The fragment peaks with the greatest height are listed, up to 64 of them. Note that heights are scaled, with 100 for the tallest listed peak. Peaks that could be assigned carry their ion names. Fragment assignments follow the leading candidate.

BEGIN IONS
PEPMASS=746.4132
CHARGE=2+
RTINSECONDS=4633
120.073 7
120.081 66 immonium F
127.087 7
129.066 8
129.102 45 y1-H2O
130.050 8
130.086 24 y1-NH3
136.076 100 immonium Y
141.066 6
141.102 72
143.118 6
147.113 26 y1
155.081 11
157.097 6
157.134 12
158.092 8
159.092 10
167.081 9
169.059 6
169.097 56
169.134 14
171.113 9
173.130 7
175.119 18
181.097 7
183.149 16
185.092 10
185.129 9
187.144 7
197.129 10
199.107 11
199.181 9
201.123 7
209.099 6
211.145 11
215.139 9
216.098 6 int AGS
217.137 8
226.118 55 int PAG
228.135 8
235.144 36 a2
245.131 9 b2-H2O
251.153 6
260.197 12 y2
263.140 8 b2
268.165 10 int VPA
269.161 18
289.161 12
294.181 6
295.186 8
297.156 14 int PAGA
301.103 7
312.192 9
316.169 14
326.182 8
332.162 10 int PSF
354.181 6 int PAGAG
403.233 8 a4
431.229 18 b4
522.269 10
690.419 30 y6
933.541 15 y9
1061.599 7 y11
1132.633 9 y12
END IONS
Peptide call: YVPAGAGSVPSFVIK, 99%
Intensity explained: 50%

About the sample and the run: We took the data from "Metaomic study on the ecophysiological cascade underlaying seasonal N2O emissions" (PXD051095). Sample details: organism: wastewater treatment plant microbial community; extract: total protein, tryptic peptides. The protease here was trypsin. Spectra from Q Exactive Plus, fragmentation method HCD.